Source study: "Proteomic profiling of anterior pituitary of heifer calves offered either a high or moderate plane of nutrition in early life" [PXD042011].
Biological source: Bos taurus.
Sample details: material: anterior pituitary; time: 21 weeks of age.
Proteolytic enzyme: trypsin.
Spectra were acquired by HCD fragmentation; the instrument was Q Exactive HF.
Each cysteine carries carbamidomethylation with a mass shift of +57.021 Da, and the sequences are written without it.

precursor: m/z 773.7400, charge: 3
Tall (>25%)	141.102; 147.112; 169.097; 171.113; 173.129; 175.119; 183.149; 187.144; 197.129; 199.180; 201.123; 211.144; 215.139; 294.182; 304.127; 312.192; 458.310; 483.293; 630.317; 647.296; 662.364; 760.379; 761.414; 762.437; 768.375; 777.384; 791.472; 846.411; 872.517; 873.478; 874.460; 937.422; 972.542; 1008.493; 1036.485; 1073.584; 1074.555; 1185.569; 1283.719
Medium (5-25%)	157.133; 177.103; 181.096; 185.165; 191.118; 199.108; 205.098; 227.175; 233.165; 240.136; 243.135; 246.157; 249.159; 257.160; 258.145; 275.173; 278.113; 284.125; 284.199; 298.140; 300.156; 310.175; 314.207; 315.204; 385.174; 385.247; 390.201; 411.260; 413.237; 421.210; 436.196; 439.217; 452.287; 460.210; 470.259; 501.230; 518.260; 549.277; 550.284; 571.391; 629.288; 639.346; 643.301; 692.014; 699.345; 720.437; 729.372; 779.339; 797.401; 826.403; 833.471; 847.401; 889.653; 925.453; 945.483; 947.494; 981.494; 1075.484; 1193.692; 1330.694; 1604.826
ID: TRDSGLFCVPLTVLLEQDQK (99%)
Mods: only the fixed ones
Theoretical neutral mass: 2318.1940 Da
Error: +1.8 ppm
Share of listed intensity explained: 35%
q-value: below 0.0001
Neutral mass: 2318.198 Da
Residues whose order the peaks leave open: T1-S4, G5-L6, P10-L11
Ion assignments: 1036.485 [b9+], 1283.719 [y11+], 760.379 [y6+], 873.478 [y7+], 1008.493 [a9+], 1073.584 [y9+], 294.182 [internal PLT-H2O], 937.422 [b8+], 647.296 [y5+], 630.317 [b6+], 777.384 [b7+], 312.192 [internal PLT], 972.542 [y8+], 147.112 [y1+], 518.260 [y4+], 258.145 [y2-NH3+], 411.260 [internal VPLT], 314.207 [internal LTV], 629.288 [y5-H2O+], 275.173 [y2+], 460.210 [b4+], 257.160 [y2-H2O+], 390.201 [y3+], 501.230 [y4-NH3+]